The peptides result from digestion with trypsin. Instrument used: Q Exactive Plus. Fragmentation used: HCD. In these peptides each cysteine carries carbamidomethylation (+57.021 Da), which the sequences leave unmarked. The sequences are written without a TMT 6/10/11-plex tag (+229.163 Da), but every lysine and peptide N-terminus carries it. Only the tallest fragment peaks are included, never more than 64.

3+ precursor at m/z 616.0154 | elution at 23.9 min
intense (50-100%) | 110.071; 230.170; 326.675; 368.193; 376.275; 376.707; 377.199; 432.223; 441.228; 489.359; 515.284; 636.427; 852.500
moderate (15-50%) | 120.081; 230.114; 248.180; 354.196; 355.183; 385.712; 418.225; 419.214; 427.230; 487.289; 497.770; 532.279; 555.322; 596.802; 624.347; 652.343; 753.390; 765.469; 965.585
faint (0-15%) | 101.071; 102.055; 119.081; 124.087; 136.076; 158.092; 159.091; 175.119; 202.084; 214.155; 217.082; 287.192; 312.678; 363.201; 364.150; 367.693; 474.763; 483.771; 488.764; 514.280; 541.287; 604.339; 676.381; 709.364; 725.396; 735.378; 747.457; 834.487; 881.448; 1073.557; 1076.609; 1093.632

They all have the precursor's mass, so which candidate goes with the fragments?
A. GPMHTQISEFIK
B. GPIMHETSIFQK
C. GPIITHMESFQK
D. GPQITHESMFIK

The answer is A.

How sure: 99%
Fragment matches: Q immonium (101.071), E immonium (102.055), H immonium (110.071), F immonium (120.081), int SE (217.082), int TQ (230.114), intact tag (230.170), b1 (287.192), b4²⁺ (326.675), int SEF (364.150), b5-H2O²⁺ (368.193), y1 (376.275), b5²⁺ (377.199), b6-H2O²⁺ (432.223), b6²⁺ (441.228), a3 (487.289), b7-H2O²⁺ (488.764), y2 (489.359), b7²⁺ (497.770), b3 (515.284), b8-H2O²⁺ (532.279), b8²⁺ (541.287), b9-H2O²⁺ (596.802), a4 (624.347), y3 (636.427), b4 (652.343), a5 (725.396), b5-H2O (735.378), y4-H2O (747.457), b5 (753.390), y4 (765.469), y5-H2O (834.487), y5 (852.500), b6 (881.448), y6 (965.585), y7-NH3 (1076.609)